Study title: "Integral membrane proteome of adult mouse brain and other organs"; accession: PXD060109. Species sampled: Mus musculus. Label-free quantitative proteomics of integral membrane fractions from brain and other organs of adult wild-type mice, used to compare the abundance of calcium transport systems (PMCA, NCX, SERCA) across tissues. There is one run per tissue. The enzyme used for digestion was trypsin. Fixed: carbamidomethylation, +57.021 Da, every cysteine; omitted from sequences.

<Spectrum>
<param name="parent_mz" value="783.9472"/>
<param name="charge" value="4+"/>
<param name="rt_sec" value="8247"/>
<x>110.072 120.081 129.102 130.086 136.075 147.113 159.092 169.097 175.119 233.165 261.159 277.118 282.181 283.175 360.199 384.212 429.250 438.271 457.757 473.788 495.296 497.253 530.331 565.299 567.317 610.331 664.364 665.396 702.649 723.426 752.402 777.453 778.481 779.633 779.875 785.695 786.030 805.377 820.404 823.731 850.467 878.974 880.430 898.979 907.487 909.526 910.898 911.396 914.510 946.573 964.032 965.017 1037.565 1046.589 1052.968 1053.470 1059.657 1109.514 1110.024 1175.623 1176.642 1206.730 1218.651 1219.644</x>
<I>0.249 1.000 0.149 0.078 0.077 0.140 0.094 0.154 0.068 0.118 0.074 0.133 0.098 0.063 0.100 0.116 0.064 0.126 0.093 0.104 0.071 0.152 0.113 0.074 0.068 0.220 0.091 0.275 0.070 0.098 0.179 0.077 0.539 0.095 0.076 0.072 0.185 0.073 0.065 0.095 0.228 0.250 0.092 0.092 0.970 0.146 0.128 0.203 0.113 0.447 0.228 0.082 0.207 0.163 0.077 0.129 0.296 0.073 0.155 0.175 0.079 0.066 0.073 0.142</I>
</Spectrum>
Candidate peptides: {"LPAGAVVGIPAIFLGGPVTNIEHSVIIHGQR": "firm"}
PTMs: none; Calculated mass: 3131.7608 Da; Cleavages seen: 17 of 30; Precursor neutral mass: 3131.760 Da
Assignments: 175.12: y1, 360.20: y3, 497.25: y4, 723.43: y6, 909.53: y8, 1046.59: y9, 1175.62: y10, 752.40: y13++, 850.47: y15++, 567.32: y15+++, 878.97: y16++, 907.49: y17++, 964.03: y18++, 1037.57: y19++, 282.18: b3, 665.40: b8, 778.48: b9, 946.57: b11, 1059.66: b12, 1206.73: b13, 898.98: y17-NH3++, 169.10: internal-PA, 233.17: internal-IF-CO, 261.16: internal-IF, 429.25: internal-PAIF, 495.30: internal-PAGAVV, 110.07: Imm-H, 120.08: Imm-F
Further peaks fit a co-eluting peptide: RLRPEDMFETWEDDLNGIHIVAFAEK (4+, m/z 783.64): 147.11: y1, 565.30: y5, 664.36: y6, 777.45: y7, 914.51: y8